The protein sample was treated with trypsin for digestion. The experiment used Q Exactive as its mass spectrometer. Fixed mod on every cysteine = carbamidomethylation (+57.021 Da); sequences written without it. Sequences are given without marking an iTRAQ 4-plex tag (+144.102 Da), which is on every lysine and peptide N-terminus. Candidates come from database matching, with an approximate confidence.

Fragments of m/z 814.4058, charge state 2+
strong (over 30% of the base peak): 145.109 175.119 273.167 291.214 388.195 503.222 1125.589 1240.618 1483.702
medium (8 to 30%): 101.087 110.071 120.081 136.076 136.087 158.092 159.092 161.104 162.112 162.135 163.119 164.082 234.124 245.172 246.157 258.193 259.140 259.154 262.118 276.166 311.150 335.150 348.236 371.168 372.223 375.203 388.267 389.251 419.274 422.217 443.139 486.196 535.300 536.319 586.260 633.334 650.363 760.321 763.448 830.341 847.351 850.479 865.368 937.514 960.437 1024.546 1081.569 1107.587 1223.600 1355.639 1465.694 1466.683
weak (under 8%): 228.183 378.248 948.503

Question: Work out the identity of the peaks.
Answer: 175.119 [y1], 276.166 [y2], 389.251 [y3], 536.319 [y4], 650.363 [y5], 763.448 [y6], 850.479 [y7], 937.514 [y8], 1024.546 [y9], 1125.589 [y10], 1240.618 [y11], 1355.639 [y12], 273.167 [b1], 388.195 [b2], 503.222 [b3], 865.368 [b7], 158.092 [y1-NH3], 259.140 [y2-NH3], 372.223 [y3-NH3], 633.334 [y5-NH3], 1107.587 [y10-H2O], 1223.600 [y11-NH3], 371.168 [b2-NH3], 486.196 [b3-NH3], 586.260 [b4-H2O], 760.321 [b6-H2O], 847.351 [b7-H2O], 960.437 [b8-H2O], 245.172 [a1], 234.124 [NF-CO internal], 262.118 [NF internal], 375.203 [INF internal], 120.081 [immonium F], 145.109 [whole tag]

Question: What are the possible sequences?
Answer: QDDTSSSINFLTR (confident)